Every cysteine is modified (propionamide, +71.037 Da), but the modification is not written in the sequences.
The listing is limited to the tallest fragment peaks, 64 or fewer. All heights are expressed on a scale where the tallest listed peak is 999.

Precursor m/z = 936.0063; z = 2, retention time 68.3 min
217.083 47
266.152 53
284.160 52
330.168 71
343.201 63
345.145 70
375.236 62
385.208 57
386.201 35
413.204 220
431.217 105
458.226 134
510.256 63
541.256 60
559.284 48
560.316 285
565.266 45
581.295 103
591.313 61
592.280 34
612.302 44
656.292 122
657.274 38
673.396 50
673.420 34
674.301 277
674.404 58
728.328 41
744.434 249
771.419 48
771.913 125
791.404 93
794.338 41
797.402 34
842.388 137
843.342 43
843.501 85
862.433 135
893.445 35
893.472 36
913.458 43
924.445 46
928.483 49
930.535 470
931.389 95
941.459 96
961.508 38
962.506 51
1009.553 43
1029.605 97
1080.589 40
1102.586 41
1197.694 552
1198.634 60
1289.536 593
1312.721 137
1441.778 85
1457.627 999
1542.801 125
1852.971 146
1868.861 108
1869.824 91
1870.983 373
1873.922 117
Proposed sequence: LNTPEELIVAGSQSGSIR [0.90]
PTMs: none
Elemental formula: C79H135N23O29
Calculated monoisotopic mass: 1869.9796 Da
Precursor error: +9.9 ppm
Explained intensity: 14%
Cleavages seen: 6 of 17
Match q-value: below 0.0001
From protein: Katanin p80 WD40 repeat-containing subunit B1 (KATNB1, Q9BVA0)
Observed mass: 1869.998 Da
Order not shown by the fragments: L1-T3, P4-L7, G11-G15, S16-R18
Interpreted peaks: {"y(3)": 375.236, "y(15)²⁺": 771.913, "y(8)": 791.404, "b(7)": 797.402, "y(9)": 862.433, "b(8)-NH3": 893.472, "y(10)": 961.508, "b(9)": 1009.553, "b(10)": 1080.589, "y(15)": 1542.801, "prec": 1870.983}

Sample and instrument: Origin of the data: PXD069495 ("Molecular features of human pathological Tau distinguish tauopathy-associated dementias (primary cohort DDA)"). The specimen is from Homo sapiens. Sample details: material: cerebral cortex; clinical group: Alzheimer disease; extract: sarkosyl-insoluble fraction. Proteins were cut into peptides with trypsin. The peptides were measured on timsTOF Pro.